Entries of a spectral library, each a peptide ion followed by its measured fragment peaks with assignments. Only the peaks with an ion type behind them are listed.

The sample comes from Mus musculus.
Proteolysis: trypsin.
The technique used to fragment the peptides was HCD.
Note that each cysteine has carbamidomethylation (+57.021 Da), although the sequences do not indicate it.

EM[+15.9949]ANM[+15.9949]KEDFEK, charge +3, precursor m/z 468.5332
```
(102.056, 48) <a1>
(120.081, 34) <immonium F>
(129.102, 100) <y1-H2O>
(130.086, 53) <y1-NH3>
(147.113, 60) <y1>
(213.087, 15) <b2-CH4SO>
(259.075, 96) <b2-H2O>
(423.223, 31) <y3>
(496.738, 14) <y8-CH4SO 2+>
(528.737, 32) <y8 2+>
(532.255, 96) <y9-CH4SO 2+>
(538.251, 13) <y4>
(564.255, 80) <y9 2+>
(667.294, 45) <y5>
(795.390, 16) <y6>
```
P(correct): 99%

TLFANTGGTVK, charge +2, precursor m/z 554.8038
```
(120.081, 35) <immonium F>
(129.103, 9) <y1-H2O>
(147.113, 4) <y1>
(187.144, 100) <a2>
(191.118, 10) <int(FA-CO)>
(215.139, 30) <b2>
(219.112, 6) <int(FA)>
(461.272, 5) <y5>
(562.321, 7) <y6>
(676.364, 19) <y7>
(747.401, 26) <y8>
(894.470, 52) <y9>
```
P(correct): 99%

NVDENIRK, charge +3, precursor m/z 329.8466
```
(129.103, 54) <y1-H2O>
(130.087, 16) <y1-NH3>
(147.113, 20) <y1>
(186.124, 27) <a2>
(265.674, 10) <y4 2+>
(303.214, 10) <y2>
(321.190, 48) <y5-H2O 2+>
(387.709, 100) <y6 2+>
(530.341, 24) <y4>
```
P(correct): 98%

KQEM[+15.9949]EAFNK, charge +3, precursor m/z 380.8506
```
(101.072, 10) <immonium Q>
(102.056, 30) <immonium E>
(120.081, 48) <b2-H2O 2+>
(129.103, 100) <y1-H2O>
(130.087, 36) <y1-NH3>
(147.113, 41) <y1>
(240.135, 6) <y4 2+>
(244.129, 14) <y2-NH3>
(257.161, 5) <b2>
(261.156, 27) <y2>
(386.204, 21) <b3>
(408.224, 37) <y3>
(469.241, 5) <b4-CH4SO>
(479.262, 14) <y4>
(590.294, 6) <y5-H2O>
(662.282, 10) <b5>
```
P(correct): 99%